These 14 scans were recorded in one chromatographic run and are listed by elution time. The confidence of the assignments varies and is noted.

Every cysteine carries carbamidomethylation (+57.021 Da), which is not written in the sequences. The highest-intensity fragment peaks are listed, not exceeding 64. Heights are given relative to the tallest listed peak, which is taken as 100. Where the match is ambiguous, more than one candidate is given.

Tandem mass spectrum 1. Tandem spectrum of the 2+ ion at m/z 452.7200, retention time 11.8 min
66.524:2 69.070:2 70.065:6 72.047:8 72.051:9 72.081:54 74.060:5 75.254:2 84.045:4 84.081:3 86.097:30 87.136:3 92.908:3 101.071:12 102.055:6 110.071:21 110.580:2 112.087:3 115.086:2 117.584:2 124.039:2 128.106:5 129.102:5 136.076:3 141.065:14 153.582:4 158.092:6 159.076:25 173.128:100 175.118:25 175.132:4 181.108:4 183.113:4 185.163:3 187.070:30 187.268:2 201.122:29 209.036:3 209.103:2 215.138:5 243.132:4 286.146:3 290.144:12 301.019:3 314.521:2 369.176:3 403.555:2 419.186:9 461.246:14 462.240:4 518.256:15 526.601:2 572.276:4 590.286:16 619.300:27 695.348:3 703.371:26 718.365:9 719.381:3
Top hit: GEVTVEDR (high)
Matched intensity: 38%
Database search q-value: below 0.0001
Peak assignments: 72.081 = Imm-V; 74.060 = Imm-T; 84.045 = Imm-E-H2O; 102.055 = Imm-E; 112.087 = Imm-R-NH3; 158.092 = y1-NH3+; 159.076 = a2+; 175.118 = y1+; 187.070 = b2+; 290.144 = y2+; 369.176 = b4-H2O+; 419.186 = y3+; 518.256 = y4+; 619.300 = y5+; 718.365 = y6+

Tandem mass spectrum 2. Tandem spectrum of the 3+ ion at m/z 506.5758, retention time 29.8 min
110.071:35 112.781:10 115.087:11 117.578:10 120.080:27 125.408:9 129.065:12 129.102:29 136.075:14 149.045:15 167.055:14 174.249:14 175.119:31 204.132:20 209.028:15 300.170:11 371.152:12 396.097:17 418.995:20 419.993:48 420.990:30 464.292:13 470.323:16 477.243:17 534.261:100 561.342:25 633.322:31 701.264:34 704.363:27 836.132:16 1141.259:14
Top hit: SPGESGADIAVGSSQR (fairly high)
Matched intensity: 36%
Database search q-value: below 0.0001
Peak assignments: 175.119 = y1+; 371.152 = b4+; 477.243 = y4+; 534.261 = y5+; 633.322 = y6+; 701.264 = b8+; 704.363 = y7+

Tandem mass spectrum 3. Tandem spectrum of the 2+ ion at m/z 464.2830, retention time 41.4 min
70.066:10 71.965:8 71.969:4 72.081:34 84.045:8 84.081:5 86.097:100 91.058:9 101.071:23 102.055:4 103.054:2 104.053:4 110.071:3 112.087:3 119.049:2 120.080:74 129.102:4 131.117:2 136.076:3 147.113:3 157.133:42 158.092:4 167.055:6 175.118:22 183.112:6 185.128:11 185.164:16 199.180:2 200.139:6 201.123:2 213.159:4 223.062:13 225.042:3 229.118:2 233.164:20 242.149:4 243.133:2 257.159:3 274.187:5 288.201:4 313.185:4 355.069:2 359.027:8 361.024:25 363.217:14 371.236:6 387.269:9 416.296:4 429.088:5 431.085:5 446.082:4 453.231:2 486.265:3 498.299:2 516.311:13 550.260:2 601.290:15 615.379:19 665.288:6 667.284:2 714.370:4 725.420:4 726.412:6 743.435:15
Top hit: ALQVELVR (high)
Matched intensity: 57%
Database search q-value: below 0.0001
Peak assignments: 72.081 = Imm-V; 84.045 = Imm-E-H2O; 86.097 = Imm-L/I; 101.071 = Imm-Q; 102.055 = Imm-E; 112.087 = Imm-R-NH3; 157.133 = a2+; 158.092 = y1-NH3+; 175.118 = y1+; 185.128 = b2+; 185.164 = internal LV-CO; 201.123 = internal VE-CO; 213.159 = internal LV; 229.118 = internal VE; 242.149 = internal LQ; 243.133 = internal EL; 257.159 = y2-NH3+; 274.187 = y2+; 313.185 = b3+; 363.217 = y6-H2O++; 387.269 = y3+; 498.299 = y4-H2O+; 516.311 = y4+; 615.379 = y5+; 725.420 = y6-H2O+; 726.412 = y6-NH3+; 743.435 = y6+

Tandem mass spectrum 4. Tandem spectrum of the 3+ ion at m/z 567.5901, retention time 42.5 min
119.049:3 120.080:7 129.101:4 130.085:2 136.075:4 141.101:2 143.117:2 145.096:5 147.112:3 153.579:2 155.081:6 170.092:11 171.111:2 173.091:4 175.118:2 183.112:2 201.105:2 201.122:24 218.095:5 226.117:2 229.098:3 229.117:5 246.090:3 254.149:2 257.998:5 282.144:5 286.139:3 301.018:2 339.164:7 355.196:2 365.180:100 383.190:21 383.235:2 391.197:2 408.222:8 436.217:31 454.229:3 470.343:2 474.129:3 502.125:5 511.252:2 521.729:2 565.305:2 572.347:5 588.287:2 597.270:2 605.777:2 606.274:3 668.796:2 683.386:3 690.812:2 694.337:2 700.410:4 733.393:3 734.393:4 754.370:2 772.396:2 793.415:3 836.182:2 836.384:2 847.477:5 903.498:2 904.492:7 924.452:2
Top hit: SVTM(+15.99)DDLAREMAMSK (low); SVTMDDLAREM(+15.99)AMSK (very low)
Peak assignments (best match): 129.101 = y1-H2O+; 130.085 = y1-NH3+; 147.112 = y1+; 365.180 = y3+; 436.217 = y4+; 668.796 = b12++

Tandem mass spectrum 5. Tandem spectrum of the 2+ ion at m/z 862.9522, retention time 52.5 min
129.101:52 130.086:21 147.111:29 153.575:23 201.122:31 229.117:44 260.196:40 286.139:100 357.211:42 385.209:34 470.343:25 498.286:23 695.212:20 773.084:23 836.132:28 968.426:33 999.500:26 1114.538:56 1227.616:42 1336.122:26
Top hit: VEGVILDSHETVGELK (high)
Matched intensity: 75%
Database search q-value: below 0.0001
Peak assignments: 129.101 = y1-H2O+; 130.086 = y1-NH3+; 147.111 = y1+; 201.122 = a2+; 229.117 = b2+; 260.196 = y2+; 286.139 = b3+; 357.211 = a4+; 385.209 = b4+; 498.286 = b5+; 999.500 = y9+; 1114.538 = y10+; 1227.616 = y11+

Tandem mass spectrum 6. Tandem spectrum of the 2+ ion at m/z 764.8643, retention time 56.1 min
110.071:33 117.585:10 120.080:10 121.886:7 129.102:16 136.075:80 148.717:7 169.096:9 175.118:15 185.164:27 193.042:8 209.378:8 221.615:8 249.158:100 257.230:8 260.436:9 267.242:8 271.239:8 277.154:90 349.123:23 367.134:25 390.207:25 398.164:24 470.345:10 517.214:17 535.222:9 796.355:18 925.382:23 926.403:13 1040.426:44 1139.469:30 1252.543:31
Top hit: YILVDEYQDTNR (fairly high)
Matched intensity: 49%
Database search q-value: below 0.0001
Peak assignments: 136.075 = Imm-Y; 175.118 = y1+; 249.158 = a2+; 277.154 = b2+; 390.207 = y3+; 796.355 = y6+; 1040.426 = y8+

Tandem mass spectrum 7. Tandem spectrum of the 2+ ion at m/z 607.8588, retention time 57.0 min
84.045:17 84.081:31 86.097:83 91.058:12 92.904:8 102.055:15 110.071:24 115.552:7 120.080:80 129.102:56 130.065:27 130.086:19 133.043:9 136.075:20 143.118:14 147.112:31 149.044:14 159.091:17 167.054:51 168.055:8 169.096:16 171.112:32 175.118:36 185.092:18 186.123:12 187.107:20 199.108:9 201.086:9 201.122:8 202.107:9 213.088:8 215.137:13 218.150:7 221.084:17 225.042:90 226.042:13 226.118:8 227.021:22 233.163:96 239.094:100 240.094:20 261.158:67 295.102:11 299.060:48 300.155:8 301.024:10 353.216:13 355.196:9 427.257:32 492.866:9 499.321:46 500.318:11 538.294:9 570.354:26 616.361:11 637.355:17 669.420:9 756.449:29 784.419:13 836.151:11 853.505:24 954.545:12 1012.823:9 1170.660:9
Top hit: FLTPSVAPALAK (high)
Matched intensity: 44%
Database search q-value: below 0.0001
Peak assignments: 84.081 = Imm-K-NH3; 86.097 = Imm-L/I; 120.080 = Imm-F; 129.102 = y1-H2O+; 130.086 = y1-NH3+; 147.112 = y1+; 201.122 = y2-NH3+; 218.150 = y2+; 233.163 = a2+; 261.158 = b2+; 353.216 = internal APAL; 355.196 = internal PSVA; 427.257 = y9++; 499.321 = y5+; 570.354 = y6+; 669.420 = y7+; 756.449 = y8+; 853.505 = y9+; 954.545 = y10+

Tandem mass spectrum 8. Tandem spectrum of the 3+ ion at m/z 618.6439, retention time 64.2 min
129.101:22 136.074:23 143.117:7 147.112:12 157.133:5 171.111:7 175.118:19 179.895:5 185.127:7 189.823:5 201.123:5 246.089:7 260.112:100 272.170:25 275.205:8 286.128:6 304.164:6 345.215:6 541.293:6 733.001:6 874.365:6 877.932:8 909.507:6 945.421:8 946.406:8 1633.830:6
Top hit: VAGDRMDEAIMNYIKK (fairly high)
Matched intensity: 30%
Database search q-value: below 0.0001
Peak assignments: 129.101 = y1-H2O+; 136.074 = Imm-Y; 143.117 = a2+; 147.112 = y1+; 171.111 = b2+; 275.205 = y2+; 874.365 = b8+; 877.932 = y15++; 909.507 = y7+

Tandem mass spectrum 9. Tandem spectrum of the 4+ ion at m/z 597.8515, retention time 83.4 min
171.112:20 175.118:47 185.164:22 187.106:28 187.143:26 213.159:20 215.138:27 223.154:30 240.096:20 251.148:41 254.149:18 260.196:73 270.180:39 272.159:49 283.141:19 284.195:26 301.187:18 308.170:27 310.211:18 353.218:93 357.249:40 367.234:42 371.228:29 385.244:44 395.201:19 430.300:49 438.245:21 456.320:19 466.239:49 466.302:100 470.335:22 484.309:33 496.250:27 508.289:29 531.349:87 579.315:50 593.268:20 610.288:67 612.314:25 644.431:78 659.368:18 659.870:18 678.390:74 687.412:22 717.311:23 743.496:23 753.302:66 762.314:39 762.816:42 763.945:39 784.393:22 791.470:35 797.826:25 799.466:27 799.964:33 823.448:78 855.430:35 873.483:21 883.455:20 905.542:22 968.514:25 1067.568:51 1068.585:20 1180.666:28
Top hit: ASGIHLVLATQRPSVDVLTGLIK (high)
Matched intensity: 43%
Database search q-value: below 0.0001
Peak assignments: 187.143 = y3++; 254.149 = internal LTG-H2O; 260.196 = y2+; 272.159 = internal LTG; 284.195 = internal VLA; 308.170 = internal GIH; 371.228 = internal VLTG; 385.244 = internal VLAT; 395.201 = internal SGIH; 430.300 = y4+; 438.245 = a5+; 466.239 = b5+; 531.349 = y5+; 579.315 = b6+; 644.431 = y6+; 678.390 = b7+; 687.412 = y19+++; 743.496 = y7+; 763.945 = y14++; 791.470 = b8+; 799.466 = y15++; 799.964 = y15++ isotope; 823.448 = b16++; 905.542 = y17++

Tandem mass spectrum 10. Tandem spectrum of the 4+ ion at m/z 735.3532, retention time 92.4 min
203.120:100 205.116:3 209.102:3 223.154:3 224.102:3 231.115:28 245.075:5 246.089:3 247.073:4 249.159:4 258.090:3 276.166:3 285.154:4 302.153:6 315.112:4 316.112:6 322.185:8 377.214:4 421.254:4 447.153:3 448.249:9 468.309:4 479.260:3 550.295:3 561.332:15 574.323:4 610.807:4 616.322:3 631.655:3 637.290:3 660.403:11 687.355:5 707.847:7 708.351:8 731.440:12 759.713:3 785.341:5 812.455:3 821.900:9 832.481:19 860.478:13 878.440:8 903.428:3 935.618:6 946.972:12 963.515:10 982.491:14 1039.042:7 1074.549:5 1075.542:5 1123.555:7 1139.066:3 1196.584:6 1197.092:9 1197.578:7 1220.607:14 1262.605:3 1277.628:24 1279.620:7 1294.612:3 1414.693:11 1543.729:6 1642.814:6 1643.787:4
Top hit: MVANMDEALAHIVEHGPCMTAVIATTR (high)
Matched intensity: 83%
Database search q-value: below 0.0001
Peak assignments: 203.120 = a2+; 209.102 = internal AH; 231.115 = b2+; 245.075 = internal DE; 246.089 = internal NM; 247.073 = internal MD; 258.090 = internal PC; 276.166 = y2+; 285.154 = internal VAN; 302.153 = b3+; 315.112 = internal GPC; 316.112 = internal DEA; 322.185 = internal LAH; 377.214 = y3+; 421.254 = internal AHIV; 447.153 = internal MDEA; 448.249 = y4+; 479.260 = internal HIVE; 561.332 = y5+; 610.807 = y11++; 631.655 = y17+++; 660.403 = y6+; 707.847 = y13++; 708.351 = y13++ isotope; 731.440 = y7+; 759.713 = y21+++; 821.900 = y15++; 832.481 = y8+; 878.440 = y16++; 903.428 = y25+++; 946.972 = y17++; 963.515 = y9+; 982.491 = y18++; 1039.042 = y19++; 1074.549 = y20++; 1123.555 = y10+; 1139.066 = y21++; 1196.584 = y22++; 1197.092 = y22++ isotope; 1220.607 = y11+; 1277.628 = y12+; 1414.693 = y13+; 1543.729 = y14+; 1642.814 = y15+

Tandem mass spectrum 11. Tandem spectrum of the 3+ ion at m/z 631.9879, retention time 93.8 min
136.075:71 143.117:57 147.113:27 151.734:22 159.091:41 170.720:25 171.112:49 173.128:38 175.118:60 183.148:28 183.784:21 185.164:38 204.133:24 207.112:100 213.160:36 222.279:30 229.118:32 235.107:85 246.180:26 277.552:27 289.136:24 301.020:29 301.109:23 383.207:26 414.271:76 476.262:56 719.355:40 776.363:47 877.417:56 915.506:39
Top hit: AVVEAGFMVITGGADGIMR (fairly high)
Matched intensity: 31%
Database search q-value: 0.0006
Peak assignments: 143.117 = a2+; 171.112 = b2+; 175.118 = y1+; 289.136 = y2-NH3+; 476.262 = y4+; 719.355 = y7+; 776.363 = y8+; 877.417 = y9+

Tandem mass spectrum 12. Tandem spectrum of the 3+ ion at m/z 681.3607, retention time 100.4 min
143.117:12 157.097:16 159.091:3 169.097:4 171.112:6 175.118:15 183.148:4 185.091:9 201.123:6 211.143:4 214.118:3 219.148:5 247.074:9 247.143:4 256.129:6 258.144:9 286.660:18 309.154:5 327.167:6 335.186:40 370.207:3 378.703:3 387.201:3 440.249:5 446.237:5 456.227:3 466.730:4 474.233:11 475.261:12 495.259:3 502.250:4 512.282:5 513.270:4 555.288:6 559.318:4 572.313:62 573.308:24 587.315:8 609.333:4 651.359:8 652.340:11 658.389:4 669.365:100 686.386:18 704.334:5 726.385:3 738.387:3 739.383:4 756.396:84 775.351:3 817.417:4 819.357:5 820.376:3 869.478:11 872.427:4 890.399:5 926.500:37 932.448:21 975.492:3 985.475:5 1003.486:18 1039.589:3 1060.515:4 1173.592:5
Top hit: LPASAFVMDALGISPPGSGVR (high)
Matched intensity: 85%
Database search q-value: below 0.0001
Peak assignments: 143.117 = internal LG-CO; 157.097 = internal GV; 169.097 = internal PA; 171.112 = internal LG; 175.118 = y1+; 183.148 = a2+; 185.091 = internal SP; 201.123 = internal IS; 211.143 = b2+; 219.148 = internal FV-CO; 247.074 = internal MD; 247.143 = internal FV; 256.129 = internal PAS; 258.144 = internal GIS; 286.660 = y6++; 327.167 = internal PASA; 335.186 = y7++; 378.703 = y8++; 440.249 = b5+; 474.233 = internal PASAF; 475.261 = y5+; 555.288 = y6-NH3+; 559.318 = a6+; 572.313 = y6+; 587.315 = b6+; 651.359 = y7-H2O+; 652.340 = y7-NH3+; 658.389 = a7+; 669.365 = y7+; 686.386 = b7+; 738.387 = y8-H2O+; 756.396 = y8+; 817.417 = b8+; 869.478 = y9+; 926.500 = y10+; 932.448 = b9+; 975.492 = a10+; 985.475 = b10-H2O+; 1003.486 = b10+; 1039.589 = y11+; 1173.592 = b12+

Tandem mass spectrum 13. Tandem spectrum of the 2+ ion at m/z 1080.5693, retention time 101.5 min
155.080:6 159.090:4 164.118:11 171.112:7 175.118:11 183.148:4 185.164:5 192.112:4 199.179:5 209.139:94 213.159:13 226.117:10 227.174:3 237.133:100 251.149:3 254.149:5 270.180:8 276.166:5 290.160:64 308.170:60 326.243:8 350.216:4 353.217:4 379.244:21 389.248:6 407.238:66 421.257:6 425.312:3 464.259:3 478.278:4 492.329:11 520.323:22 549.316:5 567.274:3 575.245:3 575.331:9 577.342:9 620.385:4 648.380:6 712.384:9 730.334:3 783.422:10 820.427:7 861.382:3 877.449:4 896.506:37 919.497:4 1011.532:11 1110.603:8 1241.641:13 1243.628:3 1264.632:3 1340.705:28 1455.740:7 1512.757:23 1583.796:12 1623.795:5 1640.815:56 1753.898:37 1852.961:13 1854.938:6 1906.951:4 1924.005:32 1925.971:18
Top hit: HVAVIGAGDVMVDIAHWLTR (high)
Matched intensity: 87%
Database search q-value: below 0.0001
Peak assignments: 159.090 = Imm-W; 171.112 = internal VA; 175.118 = y1+; 185.164 = internal VI-CO; 209.139 = a2+; 213.159 = internal VI; 237.133 = b2+; 270.180 = internal VAV; 276.166 = y2+; 290.160 = b3-H2O+; 308.170 = b3+; 379.244 = a4+; 389.248 = y3+; 407.238 = b4+; 492.329 = a5+; 520.323 = b5+; 575.331 = y4+; 577.342 = b6+; 620.385 = a7+; 648.380 = b7+; 712.384 = y5+; 783.422 = y6+; 820.427 = b9+; 877.449 = y16++; 896.506 = y7+; 919.497 = b10+; 1011.532 = y8+; 1110.603 = y9+; 1241.641 = y10+; 1264.632 = b13+; 1340.705 = y11+; 1455.740 = y12+; 1512.757 = y13+; 1583.796 = y14+; 1623.795 = y15-NH3+; 1640.815 = y15+; 1753.898 = y16+; 1852.961 = y17+; 1924.005 = y18+

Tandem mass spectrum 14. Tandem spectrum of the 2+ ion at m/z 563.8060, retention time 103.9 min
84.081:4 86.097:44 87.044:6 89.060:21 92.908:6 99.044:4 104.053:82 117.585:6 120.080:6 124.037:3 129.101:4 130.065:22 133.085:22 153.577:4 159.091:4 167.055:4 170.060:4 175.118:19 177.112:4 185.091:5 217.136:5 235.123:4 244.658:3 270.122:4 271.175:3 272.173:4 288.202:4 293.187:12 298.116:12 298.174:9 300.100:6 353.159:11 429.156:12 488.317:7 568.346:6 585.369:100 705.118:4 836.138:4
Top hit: (-17.03)-QWMLPSLLR (high)
Matched intensity: 68%
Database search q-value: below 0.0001
Peak assignments: 86.097 = Imm-L/I; 104.053 = Imm-M; 159.091 = Imm-W; 175.118 = y1+; 185.091 = internal PS; 244.658 = y4++; 270.122 = a2+; 271.175 = y2-NH3+; 288.202 = y2+; 293.187 = y5++; 298.116 = b2+; 298.174 = internal LPS; 429.156 = b3+; 488.317 = y4+; 568.346 = y5-NH3+; 585.369 = y5+

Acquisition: The sample material stems from Nitrospira moscoviensis. Recorded for this sample: run type: fraction series; strain: M-1; genome: NZ_CP011801.1; material: cells; medium: NOB mineral salts medium with nitrite; setting: membrane bioreactor, steady state; extract: soluble protein fraction, high pH reversed-phase fractionated; fraction: high pH fraction 8. Proteins were cut into peptides with trypsin. Acquired on Q Exactive.